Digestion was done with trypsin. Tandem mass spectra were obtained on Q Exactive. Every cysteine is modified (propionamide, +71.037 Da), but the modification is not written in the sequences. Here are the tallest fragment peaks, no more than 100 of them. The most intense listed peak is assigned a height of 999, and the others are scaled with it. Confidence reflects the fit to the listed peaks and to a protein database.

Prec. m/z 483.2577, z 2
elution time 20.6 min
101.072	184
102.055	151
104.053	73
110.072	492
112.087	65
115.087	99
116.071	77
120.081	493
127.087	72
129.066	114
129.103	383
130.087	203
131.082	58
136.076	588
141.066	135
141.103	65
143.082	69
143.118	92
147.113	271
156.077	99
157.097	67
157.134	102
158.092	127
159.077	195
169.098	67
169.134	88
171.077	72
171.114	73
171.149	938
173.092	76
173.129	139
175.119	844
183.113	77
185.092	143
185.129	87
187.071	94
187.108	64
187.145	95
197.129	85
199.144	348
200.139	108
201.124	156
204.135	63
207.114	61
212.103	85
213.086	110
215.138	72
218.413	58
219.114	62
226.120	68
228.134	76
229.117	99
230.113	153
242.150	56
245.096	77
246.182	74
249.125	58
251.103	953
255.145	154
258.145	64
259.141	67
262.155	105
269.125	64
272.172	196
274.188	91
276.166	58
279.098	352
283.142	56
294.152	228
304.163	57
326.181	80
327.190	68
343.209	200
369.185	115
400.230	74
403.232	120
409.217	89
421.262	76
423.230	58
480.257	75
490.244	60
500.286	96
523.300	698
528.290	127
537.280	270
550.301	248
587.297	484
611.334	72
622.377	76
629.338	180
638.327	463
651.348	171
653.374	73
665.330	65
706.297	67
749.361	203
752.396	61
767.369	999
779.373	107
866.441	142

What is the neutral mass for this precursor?
Neutral mass: 964.501 Da; formula: (m/z − 1.00728) × 2.

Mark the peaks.
175.119 (y1); 276.166 (y2); 480.257 (y4); 537.280 (y5); 638.327 (y6); 767.369 (y7); 866.441 (y8); 199.144 (b2); 158.092 (y1-NH3); 259.141 (y2-NH3); 749.361 (y7-H2O); 171.149 (a2); 102.055 (immonium E); 112.087 (immonium R-NH3); 120.081 (immonium F)

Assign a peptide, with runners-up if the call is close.
#1 VVETGGFTR (99%)

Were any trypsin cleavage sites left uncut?
It has none.

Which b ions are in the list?
b2.